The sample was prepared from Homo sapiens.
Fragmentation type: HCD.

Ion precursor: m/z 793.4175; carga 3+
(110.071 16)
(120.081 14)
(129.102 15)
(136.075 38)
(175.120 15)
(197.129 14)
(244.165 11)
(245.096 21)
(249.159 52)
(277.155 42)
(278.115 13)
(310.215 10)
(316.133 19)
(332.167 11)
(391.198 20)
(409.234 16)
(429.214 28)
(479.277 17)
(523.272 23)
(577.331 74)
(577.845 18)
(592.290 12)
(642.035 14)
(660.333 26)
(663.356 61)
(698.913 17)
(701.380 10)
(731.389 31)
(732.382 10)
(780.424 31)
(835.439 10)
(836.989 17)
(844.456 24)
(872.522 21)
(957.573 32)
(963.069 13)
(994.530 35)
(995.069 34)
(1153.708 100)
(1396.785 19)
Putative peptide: LYNPM[Oxidation]ALYGSVPVLLAHNPHR (high)
Modifications: oxidation on M5 | Formula: C109H168N30O28S | Calculated monoisotopic mass: 2377.2365 Da | Mass error: -2.5 ppm | Protein match: Neutral alpha-glucosidase AB (GANAB, Q14697) | Location: 289-309 | Neutral mass: 2377.231 Da
Ions assigned: 175.120 y1, 409.234 y3, 523.272 y4, 660.333 y5, 844.456 y7, 479.277 y8++, 577.331 y10++, 1396.785 y13, 780.424 y14++, 994.530 y18++, 663.356 y18+++, 277.155 b2, 391.198 b3, 249.159 a2, 197.129 internal VP, 245.096 internal PM[Oxidation], 278.115 internal YN, 310.215 internal PVL, 316.133 internal PM[Oxidation]A, 332.167 internal M[Oxidation]AL, 429.214 internal PM[Oxidation]AL, 110.071 H immonium, 136.075 Y immonium